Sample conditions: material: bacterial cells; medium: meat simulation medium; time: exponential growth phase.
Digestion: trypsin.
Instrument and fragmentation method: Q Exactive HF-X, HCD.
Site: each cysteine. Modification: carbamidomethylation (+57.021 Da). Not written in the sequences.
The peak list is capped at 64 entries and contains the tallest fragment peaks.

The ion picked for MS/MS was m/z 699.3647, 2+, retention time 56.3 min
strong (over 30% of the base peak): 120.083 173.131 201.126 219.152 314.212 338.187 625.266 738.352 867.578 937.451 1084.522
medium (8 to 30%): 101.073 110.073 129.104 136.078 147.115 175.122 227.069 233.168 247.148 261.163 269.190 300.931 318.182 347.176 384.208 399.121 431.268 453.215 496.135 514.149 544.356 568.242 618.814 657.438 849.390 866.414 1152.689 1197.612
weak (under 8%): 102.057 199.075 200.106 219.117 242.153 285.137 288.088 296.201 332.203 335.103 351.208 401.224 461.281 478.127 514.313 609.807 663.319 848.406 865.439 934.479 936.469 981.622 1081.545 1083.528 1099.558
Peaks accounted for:
  175.12 y1
  338.19 y2
  453.22 y3
  568.24 y4
  625.27 y5
  738.35 y6
  866.41 y7
  937.45 y8
  1084.52 y9
  1197.61 y10
  201.13 b2
  314.21 b3
  461.28 b4
  848.41 y7-18
  849.39 y7-17
  296.20 b3-18
  514.31 b5-18
  173.13 a2
  200.11 int. AQ
  219.12 int. FA
  233.17 int. LF-28
  242.15 int. QL
  261.16 int. LF
  288.09 int. GN(deam)D
  332.20 int. LFA
  347.18 int. FAQ
  101.07 Imm-Q
  120.08 Imm-F
  136.08 Imm-Y
Assignment: SLLFAQLGN(deam)DYR, probability 0.99
Modified residues: deamidation on N9
Chemical formula: C63H96N16O20
Theoretical neutral mass: 1396.6987 Da
Precursor mass error: +11.6 ppm
Bond coverage: 10 of 11
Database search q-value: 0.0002
Source protein: UDP-N-acetylmuramoyl-L-alanyl-D-glutamate--2,6-diaminopimelate ligase (murE, A0A1D2LWG4)
Precursor neutral mass: 1396.715 Da
Order not fixed by the main ion series: S1-L2